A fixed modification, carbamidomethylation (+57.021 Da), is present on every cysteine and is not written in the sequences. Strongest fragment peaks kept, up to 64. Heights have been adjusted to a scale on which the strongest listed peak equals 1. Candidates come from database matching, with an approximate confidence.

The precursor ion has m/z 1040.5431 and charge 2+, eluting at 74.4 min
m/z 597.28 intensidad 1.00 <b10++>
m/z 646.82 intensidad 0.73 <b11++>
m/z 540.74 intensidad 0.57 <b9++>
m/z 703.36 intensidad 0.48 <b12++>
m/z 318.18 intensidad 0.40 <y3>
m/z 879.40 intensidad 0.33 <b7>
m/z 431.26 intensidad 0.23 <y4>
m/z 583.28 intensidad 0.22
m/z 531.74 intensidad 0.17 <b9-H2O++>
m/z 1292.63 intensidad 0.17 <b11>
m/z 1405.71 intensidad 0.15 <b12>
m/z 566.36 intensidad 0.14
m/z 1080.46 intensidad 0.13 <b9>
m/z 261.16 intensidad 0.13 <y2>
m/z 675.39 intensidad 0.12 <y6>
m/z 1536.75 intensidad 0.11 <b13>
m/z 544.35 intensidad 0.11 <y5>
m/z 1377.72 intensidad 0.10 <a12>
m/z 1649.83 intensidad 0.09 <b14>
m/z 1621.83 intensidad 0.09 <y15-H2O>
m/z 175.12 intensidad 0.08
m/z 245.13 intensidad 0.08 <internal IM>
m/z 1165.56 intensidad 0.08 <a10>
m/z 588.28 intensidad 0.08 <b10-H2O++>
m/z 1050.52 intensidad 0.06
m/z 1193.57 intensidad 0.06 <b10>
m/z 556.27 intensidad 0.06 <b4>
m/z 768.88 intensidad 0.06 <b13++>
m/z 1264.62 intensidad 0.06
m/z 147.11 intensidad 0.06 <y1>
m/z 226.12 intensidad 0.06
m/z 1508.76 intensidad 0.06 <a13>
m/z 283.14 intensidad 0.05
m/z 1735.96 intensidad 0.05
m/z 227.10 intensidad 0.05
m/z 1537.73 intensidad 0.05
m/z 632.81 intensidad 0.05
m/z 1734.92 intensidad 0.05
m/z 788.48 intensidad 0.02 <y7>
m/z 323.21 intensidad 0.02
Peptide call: (+42.01)-ELRDHADSNIVIMLIGNK
Estimated probability: 0.45
Not ruled out: none found
Precursor neutral mass: 2079.072 Da

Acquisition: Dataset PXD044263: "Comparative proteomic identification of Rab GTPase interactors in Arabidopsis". organism=Arabidopsis thaliana. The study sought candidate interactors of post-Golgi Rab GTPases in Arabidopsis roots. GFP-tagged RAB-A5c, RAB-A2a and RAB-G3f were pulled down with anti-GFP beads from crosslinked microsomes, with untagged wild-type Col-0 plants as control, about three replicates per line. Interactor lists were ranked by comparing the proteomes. Sample details: strain: Col-0; material: roots; treatment: naphthyl acetic acid; dose: 5 µM; time: 3 days after treatment (17 days growth); medium: 0.3x Murashige and Skoog, 1% sucrose, liquid; extract: anti-GFP co-immunoprecipitation of crosslinked microsomes. The protein sample was treated with trypsin for digestion. Data were collected on Q Exactive.